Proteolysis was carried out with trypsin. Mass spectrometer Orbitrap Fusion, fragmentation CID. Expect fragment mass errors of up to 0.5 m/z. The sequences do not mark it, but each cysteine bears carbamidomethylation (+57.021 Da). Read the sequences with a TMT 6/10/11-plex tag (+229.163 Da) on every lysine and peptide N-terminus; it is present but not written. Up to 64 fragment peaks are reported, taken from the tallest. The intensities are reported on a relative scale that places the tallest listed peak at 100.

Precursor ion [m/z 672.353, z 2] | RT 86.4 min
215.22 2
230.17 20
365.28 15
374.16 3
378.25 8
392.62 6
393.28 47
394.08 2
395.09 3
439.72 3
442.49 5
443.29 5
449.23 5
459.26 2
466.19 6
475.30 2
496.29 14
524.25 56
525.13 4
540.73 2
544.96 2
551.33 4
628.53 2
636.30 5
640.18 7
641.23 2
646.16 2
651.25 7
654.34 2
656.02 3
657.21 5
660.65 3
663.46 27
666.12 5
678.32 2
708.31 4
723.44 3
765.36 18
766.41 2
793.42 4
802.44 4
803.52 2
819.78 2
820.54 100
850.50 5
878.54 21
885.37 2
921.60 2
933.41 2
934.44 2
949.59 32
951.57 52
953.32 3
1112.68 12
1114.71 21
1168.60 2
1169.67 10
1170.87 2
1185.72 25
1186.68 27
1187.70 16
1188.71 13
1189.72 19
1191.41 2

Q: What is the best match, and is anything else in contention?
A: YMPSGIAYGR
Probability: 99%

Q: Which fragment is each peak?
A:
466.19  y4
636.30  y6
723.44  y7
820.54  y8
951.57  y9
393.28  b1
524.25  b2
708.31  b4
765.36  b5
878.54  b6
949.59  b7
1112.68  b8
1169.67  b9
215.22  y2-NH3
378.25  y3-NH3
449.23  y4-NH3
802.44  y8-H2O
365.28  a1
496.29  a2
850.50  a6
921.60  a7
663.46  precursor-H2O++
525.13  b2 iso1
766.41  b5 iso1
1170.87  b9 iso1

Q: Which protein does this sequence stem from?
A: Alpha amylase (PAPYR_4149, A0ABQ8UMR9), residues 181 to 190.

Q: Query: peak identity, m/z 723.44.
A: The peak at m/z 723.44 belongs to y7, i.e. the last 7 residues (SGIAYGR), charge 1+.

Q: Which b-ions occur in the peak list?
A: b1, b2, b4, b5, b6, b7, b8 and b9.

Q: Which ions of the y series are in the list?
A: y4, y6, y7, y8 and y9.